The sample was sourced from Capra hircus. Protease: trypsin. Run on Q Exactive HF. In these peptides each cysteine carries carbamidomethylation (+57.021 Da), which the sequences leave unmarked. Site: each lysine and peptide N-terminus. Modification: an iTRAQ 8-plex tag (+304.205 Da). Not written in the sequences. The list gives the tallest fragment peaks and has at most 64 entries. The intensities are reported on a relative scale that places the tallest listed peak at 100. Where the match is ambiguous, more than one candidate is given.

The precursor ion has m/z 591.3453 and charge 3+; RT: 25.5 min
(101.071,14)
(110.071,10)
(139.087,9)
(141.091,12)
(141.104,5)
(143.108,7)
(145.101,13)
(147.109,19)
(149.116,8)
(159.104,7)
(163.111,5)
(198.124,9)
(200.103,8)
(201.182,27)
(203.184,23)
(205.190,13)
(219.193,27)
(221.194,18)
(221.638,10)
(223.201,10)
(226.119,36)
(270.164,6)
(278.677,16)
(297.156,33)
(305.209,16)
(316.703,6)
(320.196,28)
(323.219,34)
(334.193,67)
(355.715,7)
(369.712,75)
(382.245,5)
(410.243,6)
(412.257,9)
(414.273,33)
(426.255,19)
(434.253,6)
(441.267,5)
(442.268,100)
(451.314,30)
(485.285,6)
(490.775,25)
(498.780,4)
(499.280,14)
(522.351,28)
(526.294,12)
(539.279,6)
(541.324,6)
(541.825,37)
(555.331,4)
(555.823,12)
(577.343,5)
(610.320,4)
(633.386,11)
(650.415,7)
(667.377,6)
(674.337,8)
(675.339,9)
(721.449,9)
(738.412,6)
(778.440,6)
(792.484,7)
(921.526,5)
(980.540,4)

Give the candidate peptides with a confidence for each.
HPQALEAAQAK (99%)

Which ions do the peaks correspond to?
442.268 b1, 369.712 b4++, 334.193 b3++, 226.119 int PQ, 414.273 a1, 297.156 int PQA, 451.314 y1, 522.351 y2, 490.775 b6++, 426.255 b5++, 305.209 tag ion, 101.071 immonium Q, 526.294 b7++, 633.386 y3-NH3, 221.638 b1++, 110.071 immonium H, 198.124 int PQ-CO, 721.449 y4, 200.103 int QA, 792.484 y5, 650.415 y3, 738.412 b4, 667.377 b3, 539.279 int PQALE, 270.164 b2++, 921.526 y6, 980.540 b6, 610.320 int PQALEA

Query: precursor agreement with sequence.
The computed m/z is 591.3473; the error is therefore -3.4 ppm.

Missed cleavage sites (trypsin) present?
No site was missed.

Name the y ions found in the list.
y1, y2, y3, y4, y5 and y6.

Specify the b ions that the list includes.
b1, b2, b3, b4, b5, b6 and b7.